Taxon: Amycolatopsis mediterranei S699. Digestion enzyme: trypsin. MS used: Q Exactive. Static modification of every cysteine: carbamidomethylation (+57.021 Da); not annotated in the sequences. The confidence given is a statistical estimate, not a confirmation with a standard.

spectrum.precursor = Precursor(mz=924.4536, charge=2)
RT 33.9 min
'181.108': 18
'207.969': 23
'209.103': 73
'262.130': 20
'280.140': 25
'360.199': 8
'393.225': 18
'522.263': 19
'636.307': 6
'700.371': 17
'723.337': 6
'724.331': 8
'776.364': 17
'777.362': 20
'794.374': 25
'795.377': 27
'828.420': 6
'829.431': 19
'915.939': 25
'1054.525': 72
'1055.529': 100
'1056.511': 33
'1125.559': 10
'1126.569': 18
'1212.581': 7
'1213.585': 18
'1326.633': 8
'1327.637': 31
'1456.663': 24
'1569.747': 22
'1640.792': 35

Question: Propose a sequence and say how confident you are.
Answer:
- HAALENSAPEGAPTAAGGAR - 99%

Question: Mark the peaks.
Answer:
b2: 209.103
y12: 1054.525
b3: 280.140
b8: 794.374
precursor-NH3²⁺: 915.939
b3-H2O: 262.130
b5: 522.263
a2: 181.108
b4: 393.225
y8: 700.371
b8-H2O: 776.364
y13: 1125.559
y15: 1326.633
y4: 360.199
y14: 1212.581
y10: 828.420
b6: 636.307
b7: 723.337

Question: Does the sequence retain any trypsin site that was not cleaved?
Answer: The peptide contains none.

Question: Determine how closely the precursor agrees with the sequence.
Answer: Error in ppm: +0.2 (calculated m/z 924.4534).

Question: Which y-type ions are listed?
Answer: y4, y8, y10, y12, y13, y14 and y15.

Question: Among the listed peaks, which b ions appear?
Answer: b2, b3, b4, b5, b6, b7 and b8.